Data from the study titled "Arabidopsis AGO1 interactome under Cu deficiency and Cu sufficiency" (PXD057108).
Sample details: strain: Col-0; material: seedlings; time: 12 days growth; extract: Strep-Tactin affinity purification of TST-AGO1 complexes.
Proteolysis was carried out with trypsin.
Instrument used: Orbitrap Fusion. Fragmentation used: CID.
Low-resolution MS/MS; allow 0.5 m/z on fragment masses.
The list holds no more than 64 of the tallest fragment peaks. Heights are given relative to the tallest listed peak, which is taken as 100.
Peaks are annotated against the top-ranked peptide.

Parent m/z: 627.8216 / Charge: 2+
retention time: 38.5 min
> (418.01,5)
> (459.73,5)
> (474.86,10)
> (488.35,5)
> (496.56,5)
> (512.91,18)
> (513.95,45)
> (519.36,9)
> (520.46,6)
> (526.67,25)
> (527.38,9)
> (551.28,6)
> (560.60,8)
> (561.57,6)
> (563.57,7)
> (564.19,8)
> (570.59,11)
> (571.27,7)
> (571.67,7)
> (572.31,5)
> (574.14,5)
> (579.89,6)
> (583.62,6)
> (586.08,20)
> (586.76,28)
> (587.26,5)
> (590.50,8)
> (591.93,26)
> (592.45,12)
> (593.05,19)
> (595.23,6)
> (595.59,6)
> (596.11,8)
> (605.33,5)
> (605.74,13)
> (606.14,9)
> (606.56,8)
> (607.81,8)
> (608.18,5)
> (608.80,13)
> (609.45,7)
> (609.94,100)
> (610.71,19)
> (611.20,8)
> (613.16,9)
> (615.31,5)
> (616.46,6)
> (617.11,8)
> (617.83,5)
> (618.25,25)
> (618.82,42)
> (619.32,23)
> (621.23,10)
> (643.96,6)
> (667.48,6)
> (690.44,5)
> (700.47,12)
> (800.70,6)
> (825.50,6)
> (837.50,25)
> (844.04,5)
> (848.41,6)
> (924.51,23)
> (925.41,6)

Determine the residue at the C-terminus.
R, arginine.

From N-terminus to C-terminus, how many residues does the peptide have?
11 amino acid residues.

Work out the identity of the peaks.
488.35 -> y4; 837.50 -> y7; 924.51 -> y8; 621.23 -> b6-NH3; 618.82 -> p-H2O++; 925.41 -> y8 isotope

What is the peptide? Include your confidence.
SDKSGYESLLR (prob. 99%)

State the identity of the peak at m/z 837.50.
m/z 837.50 represents y7, namely the last 7 residues (GYESLLR), charge 1+.

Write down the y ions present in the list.
y4, y7 and y8.